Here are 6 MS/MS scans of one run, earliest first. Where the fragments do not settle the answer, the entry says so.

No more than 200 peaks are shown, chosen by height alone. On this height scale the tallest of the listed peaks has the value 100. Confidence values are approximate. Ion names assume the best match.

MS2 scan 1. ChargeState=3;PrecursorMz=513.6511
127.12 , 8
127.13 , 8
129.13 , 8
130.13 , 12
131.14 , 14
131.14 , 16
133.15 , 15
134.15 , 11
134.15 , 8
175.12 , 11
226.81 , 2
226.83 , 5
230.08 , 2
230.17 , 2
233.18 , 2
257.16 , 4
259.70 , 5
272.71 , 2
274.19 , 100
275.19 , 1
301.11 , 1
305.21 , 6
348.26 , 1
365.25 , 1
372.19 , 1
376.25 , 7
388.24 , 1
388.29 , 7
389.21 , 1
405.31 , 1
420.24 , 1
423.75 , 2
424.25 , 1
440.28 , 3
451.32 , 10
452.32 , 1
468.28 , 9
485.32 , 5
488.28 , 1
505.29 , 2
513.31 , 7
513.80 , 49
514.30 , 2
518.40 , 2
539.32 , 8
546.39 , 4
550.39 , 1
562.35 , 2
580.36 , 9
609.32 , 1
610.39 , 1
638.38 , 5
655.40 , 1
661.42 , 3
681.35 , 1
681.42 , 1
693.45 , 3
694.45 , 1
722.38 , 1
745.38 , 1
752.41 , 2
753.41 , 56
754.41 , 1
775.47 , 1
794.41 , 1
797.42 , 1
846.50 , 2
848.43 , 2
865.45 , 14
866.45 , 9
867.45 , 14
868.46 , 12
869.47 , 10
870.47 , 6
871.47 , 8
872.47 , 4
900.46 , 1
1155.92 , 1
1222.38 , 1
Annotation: 451.32 -> y1+, 580.36 -> y2+, 693.45 -> y3+, 546.39 -> b2+, 661.42 -> b3+, 775.47 -> b4+, 388.24 -> b4++, 846.50 -> b5+, 423.75 -> b5++, 562.35 -> y2-H2O+, 405.31 -> a1+, 518.40 -> a2+, 305.21 -> cleaved tag, 127.12 -> reporter, 127.13 -> reporter, 129.13 -> reporter, 130.13 -> reporter, 131.14 -> reporter, 131.14 -> reporter, 133.15 -> reporter, 134.15 -> reporter, 134.15 -> reporter, 452.32 -> y1+ M+1, 694.45 -> y3+ M+1
Candidate peptides:
  K(tmtpro)IDNALEK(tmtpro) | 80%
  (tmtpro)-KIDNALEK(tmtpro) | 10%
Localization is not certain.

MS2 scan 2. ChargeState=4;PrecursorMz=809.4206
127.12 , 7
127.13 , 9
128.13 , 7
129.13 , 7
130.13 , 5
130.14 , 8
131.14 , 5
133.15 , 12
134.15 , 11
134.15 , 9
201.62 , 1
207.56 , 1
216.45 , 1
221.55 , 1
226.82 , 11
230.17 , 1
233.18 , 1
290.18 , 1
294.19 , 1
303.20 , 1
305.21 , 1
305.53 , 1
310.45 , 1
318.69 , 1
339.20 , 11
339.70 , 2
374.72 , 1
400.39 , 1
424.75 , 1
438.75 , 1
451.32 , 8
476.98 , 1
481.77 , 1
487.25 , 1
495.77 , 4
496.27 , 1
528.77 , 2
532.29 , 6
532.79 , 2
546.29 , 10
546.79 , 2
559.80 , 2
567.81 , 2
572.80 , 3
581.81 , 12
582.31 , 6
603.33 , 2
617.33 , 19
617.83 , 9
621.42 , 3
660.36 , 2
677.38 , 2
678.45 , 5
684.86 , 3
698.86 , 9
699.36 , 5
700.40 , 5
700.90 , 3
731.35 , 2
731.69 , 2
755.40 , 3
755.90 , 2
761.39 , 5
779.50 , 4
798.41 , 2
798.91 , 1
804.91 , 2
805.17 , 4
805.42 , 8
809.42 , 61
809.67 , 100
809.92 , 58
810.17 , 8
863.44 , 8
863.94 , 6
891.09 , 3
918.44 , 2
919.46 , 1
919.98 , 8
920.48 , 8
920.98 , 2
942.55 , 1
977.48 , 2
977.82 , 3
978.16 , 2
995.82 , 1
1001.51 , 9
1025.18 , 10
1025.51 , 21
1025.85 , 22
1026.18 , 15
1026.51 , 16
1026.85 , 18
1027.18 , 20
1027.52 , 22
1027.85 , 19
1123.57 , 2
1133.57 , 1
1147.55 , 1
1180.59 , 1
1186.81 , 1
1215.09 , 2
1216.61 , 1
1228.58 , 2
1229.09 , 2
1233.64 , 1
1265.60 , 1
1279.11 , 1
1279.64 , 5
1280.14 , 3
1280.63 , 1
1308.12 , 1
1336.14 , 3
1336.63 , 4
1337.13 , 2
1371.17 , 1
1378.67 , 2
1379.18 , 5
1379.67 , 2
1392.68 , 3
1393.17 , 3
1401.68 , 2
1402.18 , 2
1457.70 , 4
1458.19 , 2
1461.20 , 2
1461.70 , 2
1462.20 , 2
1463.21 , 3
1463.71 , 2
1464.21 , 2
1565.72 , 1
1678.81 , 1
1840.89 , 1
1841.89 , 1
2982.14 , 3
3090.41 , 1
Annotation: 451.32 -> y1+, 621.42 -> y3+, 678.45 -> y4+, 779.50 -> y5+, 942.55 -> y6+, 700.40 -> y10++, 863.44 -> y14++, 919.98 -> y15++, 1001.51 -> y16++, 1279.64 -> y22++, 677.38 -> b3+, 339.20 -> b3++, 374.72 -> b4++, 438.75 -> b5++, 495.77 -> b6++, 546.29 -> b7++, 581.81 -> b8++, 1233.64 -> b9+, 617.33 -> b9++, 698.86 -> b10++, 755.40 -> b11++, 918.44 -> b15++, 731.35 -> b18+++, 1228.58 -> b20++, 1279.11 -> b21++, 1336.14 -> b23++, 891.09 -> b23+++, 1392.68 -> b24++, 1378.67 -> y24-H2O++, 660.36 -> b3-NH3+, 487.25 -> b6-NH3++, 572.80 -> b8-H2O++, 1216.61 -> b9-NH3+, 804.91 -> prec-H2O++++, 805.17 -> prec-NH3++++, 809.42 -> prec++++, 305.21 -> cleaved tag, 127.12 -> reporter, 127.13 -> reporter, 128.13 -> reporter, 129.13 -> reporter, 130.13 -> reporter, 130.14 -> reporter, 131.14 -> reporter, 133.15 -> reporter, 134.15 -> reporter, 134.15 -> reporter, 339.70 -> b3++ M+1, 496.27 -> b6++ M+1, 546.79 -> b7++ M+1, 582.31 -> b8++ M+1, 617.83 -> b9++ M+1, 699.36 -> b10++ M+1, 700.90 -> y10++ M+1, 731.69 -> b18+++ M+1, 755.90 -> b11++ M+1, 805.42 -> prec-NH3++++ M+1, 809.67 -> prec++++ M+1, 809.92 -> prec++++ M+2, 810.17 -> prec++++ M+3, 863.94 -> y14++ M+1, 920.48 -> y15++ M+1, 920.98 -> y15++ M+2, 1229.09 -> b20++ M+1, 1280.14 -> y22++ M+1, 1379.18 -> y24-H2O++ M+1, 1379.67 -> y24-H2O++ M+2, 1393.17 -> b24++ M+1
Candidate peptides:
  (tmtpro)-RTDAQNTAAYIGN(-nh3)GDRAETYTGGLK(tmtpro) | 70%

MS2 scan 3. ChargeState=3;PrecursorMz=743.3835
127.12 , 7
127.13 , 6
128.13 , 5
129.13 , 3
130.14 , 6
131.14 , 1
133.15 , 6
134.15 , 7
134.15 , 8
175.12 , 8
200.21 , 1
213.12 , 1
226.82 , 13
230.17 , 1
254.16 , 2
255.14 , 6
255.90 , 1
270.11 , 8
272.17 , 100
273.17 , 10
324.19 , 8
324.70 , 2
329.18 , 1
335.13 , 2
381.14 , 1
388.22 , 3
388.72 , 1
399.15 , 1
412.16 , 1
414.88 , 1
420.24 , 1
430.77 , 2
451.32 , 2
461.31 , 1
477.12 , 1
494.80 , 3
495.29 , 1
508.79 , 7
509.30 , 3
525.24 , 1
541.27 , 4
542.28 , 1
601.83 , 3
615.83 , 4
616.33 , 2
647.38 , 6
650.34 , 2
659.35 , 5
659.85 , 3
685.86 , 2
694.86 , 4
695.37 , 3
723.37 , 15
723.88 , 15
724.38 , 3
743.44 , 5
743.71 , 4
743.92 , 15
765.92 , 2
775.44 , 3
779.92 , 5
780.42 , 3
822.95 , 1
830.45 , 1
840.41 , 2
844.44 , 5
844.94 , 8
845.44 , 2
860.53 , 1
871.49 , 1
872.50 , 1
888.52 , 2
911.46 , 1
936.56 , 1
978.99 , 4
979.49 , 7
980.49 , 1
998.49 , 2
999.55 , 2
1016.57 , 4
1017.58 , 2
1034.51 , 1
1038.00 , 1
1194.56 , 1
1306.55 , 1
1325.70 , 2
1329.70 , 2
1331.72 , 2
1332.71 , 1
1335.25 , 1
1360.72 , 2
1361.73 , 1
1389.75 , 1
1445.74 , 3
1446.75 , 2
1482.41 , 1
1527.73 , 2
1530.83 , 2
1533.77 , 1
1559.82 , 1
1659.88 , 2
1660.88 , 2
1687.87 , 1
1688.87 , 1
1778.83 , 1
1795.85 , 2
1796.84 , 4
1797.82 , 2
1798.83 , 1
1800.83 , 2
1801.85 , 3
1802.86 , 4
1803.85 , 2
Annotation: 175.12 -> y1+, 272.17 -> y2+, 541.27 -> y5+, 840.41 -> y8+, 911.46 -> y9+, 647.38 -> b3+, 324.19 -> b3++, 775.44 -> b4+, 388.22 -> b4++, 888.52 -> b5+, 1016.57 -> b6+, 508.79 -> b6++, 601.83 -> b7++, 659.35 -> b8++, 694.86 -> b9++, 1445.74 -> b10+, 723.37 -> b10++, 779.92 -> b11++, 1687.87 -> b12+, 844.44 -> b12++, 978.99 -> b15++, 254.16 -> y2-H2O+, 255.14 -> y2-NH3+, 1194.56 -> y11-H2O+, 871.49 -> b5-NH3+, 999.55 -> b6-NH3+, 650.34 -> b8-H2O++, 685.86 -> b9-H2O++, 860.53 -> a5+, 1659.88 -> a12+, 270.11 -> internal PGD, 127.12 -> reporter, 127.13 -> reporter, 128.13 -> reporter, 129.13 -> reporter, 130.14 -> reporter, 131.14 -> reporter, 133.15 -> reporter, 134.15 -> reporter, 134.15 -> reporter, 273.17 -> y2+ M+1, 324.70 -> b3++ M+1, 388.72 -> b4++ M+1, 509.30 -> b6++ M+1, 542.28 -> y5+ M+1, 659.85 -> b8++ M+1, 695.37 -> b9++ M+1, 723.88 -> b10++ M+1, 724.38 -> b10++ M+2, 780.42 -> b11++ M+1, 844.94 -> b12++ M+1, 845.44 -> b12++ M+2, 872.50 -> b5-NH3+ M+1, 979.49 -> b15++ M+1, 1017.58 -> b6+ M+1, 1446.75 -> b10+ M+1, 1660.88 -> a12+ M+1, 1688.87 -> b12+ M+1
Candidate peptides:
  (tmtpro)-RADQIQWS(fo)AGIEPGDPR | 50%

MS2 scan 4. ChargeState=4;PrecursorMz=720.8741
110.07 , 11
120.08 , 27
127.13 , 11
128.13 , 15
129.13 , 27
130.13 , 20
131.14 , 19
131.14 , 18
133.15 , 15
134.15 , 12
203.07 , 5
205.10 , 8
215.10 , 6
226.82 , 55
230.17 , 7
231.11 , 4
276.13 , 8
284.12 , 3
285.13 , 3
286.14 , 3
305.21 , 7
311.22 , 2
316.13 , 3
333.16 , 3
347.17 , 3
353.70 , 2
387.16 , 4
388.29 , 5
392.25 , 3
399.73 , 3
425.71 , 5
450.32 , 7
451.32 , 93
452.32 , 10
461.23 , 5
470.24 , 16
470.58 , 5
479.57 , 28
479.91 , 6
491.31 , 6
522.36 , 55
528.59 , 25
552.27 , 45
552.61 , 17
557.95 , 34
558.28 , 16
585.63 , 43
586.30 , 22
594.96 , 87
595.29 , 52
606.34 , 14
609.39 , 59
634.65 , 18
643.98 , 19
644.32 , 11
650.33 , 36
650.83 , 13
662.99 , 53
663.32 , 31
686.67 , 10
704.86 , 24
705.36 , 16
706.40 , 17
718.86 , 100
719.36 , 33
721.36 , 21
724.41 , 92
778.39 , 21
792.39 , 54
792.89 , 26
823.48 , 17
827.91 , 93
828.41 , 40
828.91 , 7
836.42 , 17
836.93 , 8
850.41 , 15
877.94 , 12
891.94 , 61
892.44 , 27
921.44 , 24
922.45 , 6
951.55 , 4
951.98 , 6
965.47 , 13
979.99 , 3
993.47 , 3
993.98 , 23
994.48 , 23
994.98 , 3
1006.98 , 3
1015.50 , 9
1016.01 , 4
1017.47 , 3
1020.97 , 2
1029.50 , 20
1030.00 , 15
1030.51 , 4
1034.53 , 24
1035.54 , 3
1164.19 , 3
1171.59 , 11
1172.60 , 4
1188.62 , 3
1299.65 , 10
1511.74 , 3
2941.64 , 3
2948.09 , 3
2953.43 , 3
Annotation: 451.32 -> y1+, 522.36 -> y2+, 609.39 -> y3+, 724.41 -> y4+, 823.48 -> y5+, 392.25 -> b1+, 491.31 -> b2+, 606.34 -> b3+, 850.41 -> b5+, 921.44 -> b6+, 1034.53 -> b7+, 1171.59 -> b8+, 586.30 -> b8++, 1299.65 -> b9+, 650.33 -> b9++, 718.86 -> b10++, 479.57 -> b10+++, 792.39 -> b11++, 528.59 -> b11+++, 827.91 -> b12++, 552.27 -> b12+++, 891.94 -> b13++, 594.96 -> b13+++, 965.47 -> b14++, 643.98 -> b14+++, 993.98 -> b15++, 662.99 -> b15+++, 1029.50 -> b16++, 686.67 -> b16+++, 706.40 -> y4-H2O+, 353.70 -> y4-H2O++, 203.07 -> internal DS, 205.10 -> internal FG, 215.10 -> internal VD, 276.13 -> internal QF, 285.13 -> internal HF, 286.14 -> internal AVD, 333.16 -> internal QFG, 110.07 -> imm(H), 120.08 -> imm(F), 305.21 -> cleaved tag, 127.13 -> reporter, 128.13 -> reporter, 129.13 -> reporter, 130.13 -> reporter, 131.14 -> reporter, 131.14 -> reporter, 133.15 -> reporter, 134.15 -> reporter, 452.32 -> y1+ M+1, 479.91 -> b10+++ M+1, 552.61 -> b12+++ M+1, 595.29 -> b13+++ M+1, 644.32 -> b14+++ M+1, 650.83 -> b9++ M+1, 663.32 -> b15+++ M+1, 719.36 -> b10++ M+1, 792.89 -> b11++ M+1, 828.41 -> b12++ M+1, 828.91 -> b12++ M+2, 892.44 -> b13++ M+1, 922.45 -> b6+ M+1, 994.48 -> b15++ M+1, 994.98 -> b15++ M+2, 1030.00 -> b16++ M+1, 1035.54 -> b7+ M+1, 1172.60 -> b8+ M+1
Candidate peptides:
  (tmtpro)-SVDDEALHQHFAQFGAVDSAK(tmtpro) | 99%

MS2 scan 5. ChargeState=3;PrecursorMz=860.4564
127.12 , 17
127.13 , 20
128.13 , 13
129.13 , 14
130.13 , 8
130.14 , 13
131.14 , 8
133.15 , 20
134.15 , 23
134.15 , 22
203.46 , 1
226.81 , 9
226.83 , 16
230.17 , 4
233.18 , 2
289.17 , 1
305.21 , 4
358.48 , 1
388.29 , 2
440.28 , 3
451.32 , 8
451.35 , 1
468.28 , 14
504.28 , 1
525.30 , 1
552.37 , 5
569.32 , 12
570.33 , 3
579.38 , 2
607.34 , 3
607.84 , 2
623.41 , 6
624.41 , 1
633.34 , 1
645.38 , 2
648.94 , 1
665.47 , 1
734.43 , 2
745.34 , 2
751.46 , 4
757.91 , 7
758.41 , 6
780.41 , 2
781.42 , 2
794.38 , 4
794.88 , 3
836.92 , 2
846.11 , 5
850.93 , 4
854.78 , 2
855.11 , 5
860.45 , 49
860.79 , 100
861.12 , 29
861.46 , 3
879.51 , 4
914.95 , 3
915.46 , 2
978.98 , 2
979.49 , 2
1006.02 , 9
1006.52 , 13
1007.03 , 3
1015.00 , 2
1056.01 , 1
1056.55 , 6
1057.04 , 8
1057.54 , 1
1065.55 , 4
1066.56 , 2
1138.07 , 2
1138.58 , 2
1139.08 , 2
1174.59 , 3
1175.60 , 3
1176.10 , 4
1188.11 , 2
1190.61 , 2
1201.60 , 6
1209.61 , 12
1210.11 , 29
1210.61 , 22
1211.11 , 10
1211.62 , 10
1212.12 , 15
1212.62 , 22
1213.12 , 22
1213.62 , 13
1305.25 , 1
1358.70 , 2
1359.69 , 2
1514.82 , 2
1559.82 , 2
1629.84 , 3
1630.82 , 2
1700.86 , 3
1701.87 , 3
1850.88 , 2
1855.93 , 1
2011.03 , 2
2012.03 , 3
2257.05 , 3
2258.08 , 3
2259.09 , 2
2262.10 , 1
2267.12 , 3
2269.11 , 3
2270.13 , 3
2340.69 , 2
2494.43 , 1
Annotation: 451.32 -> y1+, 552.37 -> y2+, 623.41 -> y3+, 751.46 -> y4+, 879.51 -> y5+, 1514.82 -> y11+, 757.91 -> y11++, 1629.84 -> y12+, 850.93 -> y13++, 2011.03 -> y16+, 1006.02 -> y16++, 1056.55 -> y17++, 468.28 -> b1+, 569.32 -> b2+, 780.41 -> b4+, 1065.55 -> b7+, 1700.86 -> b13+, 734.43 -> y4-NH3+, 440.28 -> a1+, 854.78 -> prec-NH3+++, 860.45 -> prec+++, 305.21 -> cleaved tag, 127.12 -> reporter, 127.13 -> reporter, 128.13 -> reporter, 129.13 -> reporter, 130.13 -> reporter, 130.14 -> reporter, 131.14 -> reporter, 133.15 -> reporter, 134.15 -> reporter, 134.15 -> reporter, 570.33 -> b2+ M+1, 624.41 -> y3+ M+1, 758.41 -> y11++ M+1, 855.11 -> prec-NH3+++ M+1, 860.79 -> prec+++ M+1, 861.12 -> prec+++ M+2, 861.46 -> prec+++ M+3, 1006.52 -> y16++ M+1, 1007.03 -> y16++ M+2, 1701.87 -> b13+ M+1, 2012.03 -> y16+ M+1
Candidate peptides:
  (tmtpro)-YTPNVADATEAQIQQATK(tmtpro), carrying a sodium ion in place of a proton (+21.982 Da) at an undetermined site | 90%

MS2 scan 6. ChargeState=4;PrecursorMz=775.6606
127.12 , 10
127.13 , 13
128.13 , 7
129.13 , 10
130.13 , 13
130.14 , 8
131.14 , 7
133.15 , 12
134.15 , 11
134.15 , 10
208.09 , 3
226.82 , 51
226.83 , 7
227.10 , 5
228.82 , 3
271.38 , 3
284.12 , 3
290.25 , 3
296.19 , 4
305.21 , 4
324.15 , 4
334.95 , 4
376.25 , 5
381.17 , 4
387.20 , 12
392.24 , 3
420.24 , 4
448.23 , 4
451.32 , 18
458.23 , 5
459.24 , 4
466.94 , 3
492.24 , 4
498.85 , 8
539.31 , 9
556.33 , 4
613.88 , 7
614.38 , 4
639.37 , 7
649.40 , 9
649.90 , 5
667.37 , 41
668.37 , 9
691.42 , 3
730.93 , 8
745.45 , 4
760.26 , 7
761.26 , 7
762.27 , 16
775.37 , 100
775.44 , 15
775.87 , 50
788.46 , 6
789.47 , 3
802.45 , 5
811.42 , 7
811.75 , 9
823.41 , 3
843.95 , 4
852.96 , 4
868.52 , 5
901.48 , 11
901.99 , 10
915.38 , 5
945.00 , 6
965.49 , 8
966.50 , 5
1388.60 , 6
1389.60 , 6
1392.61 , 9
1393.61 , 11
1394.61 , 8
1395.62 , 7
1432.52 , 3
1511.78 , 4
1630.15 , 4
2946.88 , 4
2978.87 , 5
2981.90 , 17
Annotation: 451.32 -> y1+, 498.85 -> y3++, 613.88 -> y5++, 649.40 -> y6++, 730.93 -> y7++, 852.96 -> y9++, 901.48 -> y10++, 945.00 -> y11++, 811.42 -> y16+++, 392.24 -> b1+, 539.31 -> b2+, 667.37 -> b3+, 843.95 -> y9-H2O++, 639.37 -> a3+, 284.12 -> internal PEG, 324.15 -> internal PPE, 381.17 -> internal PPEG, 305.21 -> cleaved tag, 127.12 -> reporter, 127.13 -> reporter, 128.13 -> reporter, 129.13 -> reporter, 130.13 -> reporter, 130.14 -> reporter, 131.14 -> reporter, 133.15 -> reporter, 134.15 -> reporter, 134.15 -> reporter, 614.38 -> y5++ M+1, 649.90 -> y6++ M+1, 811.75 -> y16+++ M+1, 901.99 -> y10++ M+1
Candidate peptides:
  (tmtpro)-SFQPPEGYSPEDYADDLK(tmtpro)K(tmtpro) at M+1 | 99%

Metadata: The proteins underwent trypsin digestion. The instrument in this experiment was Orbitrap Fusion Lumos.